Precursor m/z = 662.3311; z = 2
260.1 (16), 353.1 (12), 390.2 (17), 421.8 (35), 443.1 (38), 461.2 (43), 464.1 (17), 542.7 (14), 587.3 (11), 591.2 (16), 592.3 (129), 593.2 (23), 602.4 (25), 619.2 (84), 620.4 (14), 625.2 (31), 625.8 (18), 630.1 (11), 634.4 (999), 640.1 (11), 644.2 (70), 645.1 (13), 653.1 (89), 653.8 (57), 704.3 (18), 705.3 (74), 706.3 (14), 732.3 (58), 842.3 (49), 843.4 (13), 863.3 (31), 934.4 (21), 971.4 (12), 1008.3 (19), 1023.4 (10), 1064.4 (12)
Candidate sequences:
1) [-17.0265]-QQLEHIMATNR (90%)
Theoretical neutral mass: 1322.6401 Da; Precursor error: +5.7 ppm; Matched intensity: 34%
Annotation: 390.2 y3, 421.8 y7(2+), 443.1 y4-H2O, 461.2 y4, 592.3 y5, 593.2 y5 M+1, 619.2 b5, 620.4 b5 M+1, 653.1 precursor-H2O(2+), 705.3 y6, 706.3 y6 M+1, 732.3 b6, 842.3 y7, 843.4 y7 M+1, 863.3 b7, 934.4 b8

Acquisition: Sample conditions: run type: standard; material: synthetic tryptic peptide pool. The instrument in this experiment was Orbitrap Fusion ETD; ions were fragmented by CID. Fragment m/z values are accurate only to about 0.5. Material: synthetic peptides.